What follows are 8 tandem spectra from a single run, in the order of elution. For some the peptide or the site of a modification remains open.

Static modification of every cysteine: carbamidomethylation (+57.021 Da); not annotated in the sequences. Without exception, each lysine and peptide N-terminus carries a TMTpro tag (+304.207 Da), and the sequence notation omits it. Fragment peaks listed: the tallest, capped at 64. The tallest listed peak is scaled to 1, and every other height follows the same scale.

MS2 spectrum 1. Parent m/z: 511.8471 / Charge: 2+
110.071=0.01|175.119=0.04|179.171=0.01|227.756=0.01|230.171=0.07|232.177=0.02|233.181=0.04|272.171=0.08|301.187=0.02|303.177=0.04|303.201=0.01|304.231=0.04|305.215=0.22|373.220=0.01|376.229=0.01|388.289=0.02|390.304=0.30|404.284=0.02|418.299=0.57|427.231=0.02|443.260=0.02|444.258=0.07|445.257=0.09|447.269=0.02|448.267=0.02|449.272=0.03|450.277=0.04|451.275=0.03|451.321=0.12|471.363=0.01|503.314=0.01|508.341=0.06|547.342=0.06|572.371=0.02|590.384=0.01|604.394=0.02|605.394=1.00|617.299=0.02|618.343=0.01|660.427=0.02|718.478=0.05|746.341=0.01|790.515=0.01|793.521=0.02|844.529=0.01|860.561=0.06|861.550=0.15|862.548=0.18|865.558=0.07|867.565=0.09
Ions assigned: none made
Top hit: unassigned
Precursor neutral mass: 1021.680 Da

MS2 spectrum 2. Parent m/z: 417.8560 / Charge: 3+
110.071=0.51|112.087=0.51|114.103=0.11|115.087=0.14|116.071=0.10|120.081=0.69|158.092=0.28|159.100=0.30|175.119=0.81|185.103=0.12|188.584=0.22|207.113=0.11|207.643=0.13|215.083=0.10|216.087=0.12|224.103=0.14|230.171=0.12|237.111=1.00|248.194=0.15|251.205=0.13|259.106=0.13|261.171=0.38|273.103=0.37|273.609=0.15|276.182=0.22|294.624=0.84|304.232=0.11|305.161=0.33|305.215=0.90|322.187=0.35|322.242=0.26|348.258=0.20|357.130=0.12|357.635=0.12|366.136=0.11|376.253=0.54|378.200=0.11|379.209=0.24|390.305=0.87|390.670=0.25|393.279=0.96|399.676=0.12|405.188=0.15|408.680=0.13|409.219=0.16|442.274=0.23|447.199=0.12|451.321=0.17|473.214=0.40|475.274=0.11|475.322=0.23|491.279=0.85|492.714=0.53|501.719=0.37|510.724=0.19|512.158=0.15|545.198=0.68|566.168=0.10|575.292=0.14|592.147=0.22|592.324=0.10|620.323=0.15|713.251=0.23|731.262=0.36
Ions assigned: none made
Top hit: unidentified
Precursor neutral mass: 1250.546 Da

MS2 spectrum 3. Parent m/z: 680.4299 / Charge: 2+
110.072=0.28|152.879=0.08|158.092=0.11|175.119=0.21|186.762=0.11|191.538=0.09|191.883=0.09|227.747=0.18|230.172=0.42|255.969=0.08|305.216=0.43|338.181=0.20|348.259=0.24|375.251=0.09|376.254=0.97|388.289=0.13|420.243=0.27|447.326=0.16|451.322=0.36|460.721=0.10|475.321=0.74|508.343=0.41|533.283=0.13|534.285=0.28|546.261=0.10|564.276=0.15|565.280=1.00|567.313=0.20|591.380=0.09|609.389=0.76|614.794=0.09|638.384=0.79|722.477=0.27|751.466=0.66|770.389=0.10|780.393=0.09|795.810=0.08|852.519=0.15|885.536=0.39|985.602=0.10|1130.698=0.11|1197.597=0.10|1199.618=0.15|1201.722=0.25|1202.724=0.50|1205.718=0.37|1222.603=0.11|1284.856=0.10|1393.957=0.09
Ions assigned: y1 +K at 451.322, y2 +G at 508.343, y3 +T at 609.389, y4 +I at 722.477, y5 +Y at 885.536, b1 +A at 376.254, b2 +V at 475.321, b3 +Y at 638.384, b4 +I at 751.466, b5 +T at 852.519, y3-H2O at 591.380, a1 at 348.259, a2 at 447.326, cleaved tag at 305.216
Top hit: AVYITGK
How sure: 90%
PTMs: only the fixed ones | Explained intensity: 49% | Cleavages seen: 6 of 6 | Precursor neutral mass: 1358.845 Da

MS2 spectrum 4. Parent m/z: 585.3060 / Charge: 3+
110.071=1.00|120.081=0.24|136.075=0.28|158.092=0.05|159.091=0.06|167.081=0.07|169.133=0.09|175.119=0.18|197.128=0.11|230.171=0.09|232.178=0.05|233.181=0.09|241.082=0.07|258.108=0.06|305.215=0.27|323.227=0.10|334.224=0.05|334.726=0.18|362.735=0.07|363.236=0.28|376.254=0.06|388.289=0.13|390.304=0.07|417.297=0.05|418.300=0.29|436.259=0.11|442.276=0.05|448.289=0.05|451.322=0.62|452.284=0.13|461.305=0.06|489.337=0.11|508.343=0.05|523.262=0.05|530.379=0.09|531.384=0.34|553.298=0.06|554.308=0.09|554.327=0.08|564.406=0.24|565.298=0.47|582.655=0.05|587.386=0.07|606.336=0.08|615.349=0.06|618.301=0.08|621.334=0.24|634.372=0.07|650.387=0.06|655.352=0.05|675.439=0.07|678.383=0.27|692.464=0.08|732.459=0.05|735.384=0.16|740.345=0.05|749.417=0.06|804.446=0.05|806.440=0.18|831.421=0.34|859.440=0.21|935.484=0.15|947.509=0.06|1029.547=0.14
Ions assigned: none made
Top hit: not identified
Precursor neutral mass: 1752.896 Da

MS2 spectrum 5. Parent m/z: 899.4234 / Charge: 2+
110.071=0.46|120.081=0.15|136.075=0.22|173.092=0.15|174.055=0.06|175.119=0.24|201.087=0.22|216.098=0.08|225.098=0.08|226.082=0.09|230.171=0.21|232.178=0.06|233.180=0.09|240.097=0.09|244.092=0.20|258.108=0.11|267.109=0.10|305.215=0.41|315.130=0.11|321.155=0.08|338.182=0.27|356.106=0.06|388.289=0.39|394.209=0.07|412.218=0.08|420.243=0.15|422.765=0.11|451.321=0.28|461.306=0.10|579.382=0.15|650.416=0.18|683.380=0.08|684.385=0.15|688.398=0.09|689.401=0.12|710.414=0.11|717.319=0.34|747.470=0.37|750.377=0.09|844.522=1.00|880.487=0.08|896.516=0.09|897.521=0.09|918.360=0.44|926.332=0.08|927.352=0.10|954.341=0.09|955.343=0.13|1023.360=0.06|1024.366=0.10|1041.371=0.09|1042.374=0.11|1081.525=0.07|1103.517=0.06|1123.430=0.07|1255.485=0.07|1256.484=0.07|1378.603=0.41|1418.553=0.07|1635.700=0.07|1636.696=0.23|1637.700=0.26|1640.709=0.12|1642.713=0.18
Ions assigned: none made
Top hit: no peptide assigned
Precursor neutral mass: 1796.832 Da

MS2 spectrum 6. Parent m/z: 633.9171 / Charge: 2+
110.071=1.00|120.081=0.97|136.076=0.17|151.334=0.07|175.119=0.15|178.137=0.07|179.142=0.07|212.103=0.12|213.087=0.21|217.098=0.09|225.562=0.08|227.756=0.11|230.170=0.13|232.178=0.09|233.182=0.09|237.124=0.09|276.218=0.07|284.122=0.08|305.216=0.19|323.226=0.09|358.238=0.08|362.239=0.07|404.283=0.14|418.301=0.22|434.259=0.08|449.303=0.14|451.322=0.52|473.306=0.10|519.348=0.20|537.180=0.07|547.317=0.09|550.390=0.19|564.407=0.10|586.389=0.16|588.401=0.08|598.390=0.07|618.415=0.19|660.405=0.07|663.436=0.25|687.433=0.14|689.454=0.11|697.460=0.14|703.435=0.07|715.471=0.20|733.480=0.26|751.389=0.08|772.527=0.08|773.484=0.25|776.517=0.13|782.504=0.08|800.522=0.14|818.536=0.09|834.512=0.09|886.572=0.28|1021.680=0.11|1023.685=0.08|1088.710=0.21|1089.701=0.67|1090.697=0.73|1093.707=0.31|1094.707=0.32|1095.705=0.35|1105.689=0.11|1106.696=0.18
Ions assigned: none made
Top hit: unassigned
Precursor neutral mass: 1265.820 Da

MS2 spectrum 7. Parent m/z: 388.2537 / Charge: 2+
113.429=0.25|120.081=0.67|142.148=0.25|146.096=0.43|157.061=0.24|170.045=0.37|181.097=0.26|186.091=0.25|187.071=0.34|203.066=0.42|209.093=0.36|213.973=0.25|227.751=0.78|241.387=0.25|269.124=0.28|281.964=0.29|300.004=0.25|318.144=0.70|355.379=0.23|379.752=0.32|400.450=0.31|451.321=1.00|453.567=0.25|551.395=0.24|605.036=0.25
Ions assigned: none made
Top hit: not identified
Precursor neutral mass: 774.493 Da

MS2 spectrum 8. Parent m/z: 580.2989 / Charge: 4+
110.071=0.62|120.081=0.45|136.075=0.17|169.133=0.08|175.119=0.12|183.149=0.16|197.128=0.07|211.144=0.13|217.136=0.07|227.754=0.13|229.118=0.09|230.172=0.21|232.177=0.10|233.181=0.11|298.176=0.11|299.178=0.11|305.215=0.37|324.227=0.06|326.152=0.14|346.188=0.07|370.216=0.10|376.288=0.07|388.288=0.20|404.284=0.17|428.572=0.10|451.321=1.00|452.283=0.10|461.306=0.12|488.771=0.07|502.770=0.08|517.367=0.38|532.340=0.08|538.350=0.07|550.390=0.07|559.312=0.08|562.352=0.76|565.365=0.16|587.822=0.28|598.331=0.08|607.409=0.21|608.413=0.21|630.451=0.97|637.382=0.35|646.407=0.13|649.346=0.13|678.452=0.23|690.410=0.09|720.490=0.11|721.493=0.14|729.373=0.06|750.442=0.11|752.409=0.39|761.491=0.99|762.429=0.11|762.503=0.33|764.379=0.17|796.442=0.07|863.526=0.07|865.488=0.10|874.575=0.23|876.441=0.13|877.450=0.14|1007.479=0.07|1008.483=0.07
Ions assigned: y1 +R at 175.119, y4 +YFL at 598.331, y5 +M at 729.373, y6 +F at 876.441, y7 +M at 1007.479, b3++ +RDD at 346.188, b6++ +LEA at 502.770, b7++ +L at 559.312, b8++ +G at 587.822, imm H at 110.071, imm F at 120.081, imm Y at 136.075, cleaved tag at 305.215, y6 isotope at 877.450, y7 isotope at 1008.483
Top hit: RDDLEALGHMFMYFLR
How sure: 85%
PTMs: only the fixed ones | Explained intensity: 22% | Cleavages seen: 9 of 15 | Precursor neutral mass: 2317.166 Da

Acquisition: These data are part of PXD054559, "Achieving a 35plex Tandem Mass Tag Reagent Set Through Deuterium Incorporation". Source organism: Homo sapiens. Sample conditions: material: cells. Digestion of the proteins employed trypsin. MS2 fragmentation method: HCD.